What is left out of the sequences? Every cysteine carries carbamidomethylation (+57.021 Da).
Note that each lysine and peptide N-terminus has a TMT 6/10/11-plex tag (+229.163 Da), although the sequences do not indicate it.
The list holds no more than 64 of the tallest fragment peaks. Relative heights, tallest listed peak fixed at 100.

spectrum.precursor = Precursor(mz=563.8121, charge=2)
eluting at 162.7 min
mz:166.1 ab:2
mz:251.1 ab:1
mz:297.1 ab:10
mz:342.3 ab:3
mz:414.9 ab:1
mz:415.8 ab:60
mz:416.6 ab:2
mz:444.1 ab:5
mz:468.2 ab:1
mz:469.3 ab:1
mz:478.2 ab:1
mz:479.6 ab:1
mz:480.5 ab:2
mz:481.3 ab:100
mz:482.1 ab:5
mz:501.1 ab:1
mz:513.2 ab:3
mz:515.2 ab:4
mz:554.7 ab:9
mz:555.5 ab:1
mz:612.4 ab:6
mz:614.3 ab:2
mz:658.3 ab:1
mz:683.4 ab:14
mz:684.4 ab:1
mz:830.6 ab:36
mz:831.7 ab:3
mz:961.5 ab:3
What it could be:
* SPVVAFMF: 0.99
Monoisotopic mass: 1125.6095 Da; Precursor error: +0.1 ppm; Share of listed intensity explained: 34%; Bond coverage: 5 of 7; Source protein: Narbonolide/10-deoxymethynolide synthase PikA1 (PAPYR_8948, A0ABQ8U9J5); Taxon: Paratrimastix pyriformis; Measured neutral mass: 1125.610 Da; Peptide ends: one end was not made by the enzyme; Stretches of unproven order: S1-V3
Annotation: 166.1 y1; 297.1 y2; 444.1 y3; 515.2 y4; 513.2 b3; 612.4 b4; 683.4 b5; 830.6 b6; 961.5 b7; 554.7 p-H2O²⁺; 684.4 b5 13C; 831.7 b6 13C

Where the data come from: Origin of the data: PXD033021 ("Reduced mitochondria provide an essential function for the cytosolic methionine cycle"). The sample is from Paratrimastix pyriformis. Conditions of this sample: material: cells; tmt channels: differential centrifugation subcellular fractions (LOPIT). The digestion used trypsin. Measured on Orbitrap Fusion (CID). Fragment m/z values are accurate only to about 0.5.